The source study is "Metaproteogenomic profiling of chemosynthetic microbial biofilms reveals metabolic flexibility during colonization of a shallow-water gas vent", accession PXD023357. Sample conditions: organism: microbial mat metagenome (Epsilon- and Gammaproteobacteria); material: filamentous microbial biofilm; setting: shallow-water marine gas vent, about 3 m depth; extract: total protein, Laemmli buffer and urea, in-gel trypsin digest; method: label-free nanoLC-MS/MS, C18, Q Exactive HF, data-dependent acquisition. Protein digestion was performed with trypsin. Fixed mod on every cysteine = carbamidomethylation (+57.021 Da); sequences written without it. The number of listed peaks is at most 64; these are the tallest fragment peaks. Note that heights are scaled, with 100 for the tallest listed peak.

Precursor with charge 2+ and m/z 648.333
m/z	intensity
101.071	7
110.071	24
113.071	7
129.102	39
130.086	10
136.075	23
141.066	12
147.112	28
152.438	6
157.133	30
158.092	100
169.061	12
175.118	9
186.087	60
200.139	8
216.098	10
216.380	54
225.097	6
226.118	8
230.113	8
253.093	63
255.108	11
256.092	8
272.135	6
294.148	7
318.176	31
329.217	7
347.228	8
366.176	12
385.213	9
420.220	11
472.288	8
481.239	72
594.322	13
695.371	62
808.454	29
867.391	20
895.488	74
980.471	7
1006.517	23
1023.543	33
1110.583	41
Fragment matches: 101.071 -> imm(Q); 129.102 -> y1-H2O; 130.086 -> y1-NH3; 136.075 -> imm(Y); 147.112 -> y1; 158.092 -> a2; 169.061 -> b2-NH3; 186.087 -> b2; 216.098 -> int. SQ; 255.108 -> b3-H2O; 256.092 -> b3-NH3; 318.176 -> y3; 481.239 -> y4; 594.322 -> y5; 695.371 -> y6; 808.454 -> y7; 895.488 -> y8; 1006.517 -> y9-NH3; 1023.543 -> y9; 1110.583 -> y10
Putative peptide: NASQSITIYGNK (prob. 99%)
Modifications: none
Elemental formula: C55H90N16O20
Calculated mass: 1294.6517 Da
Matched intensity: 67%
Order taken from the database: N1-A2, G10-N11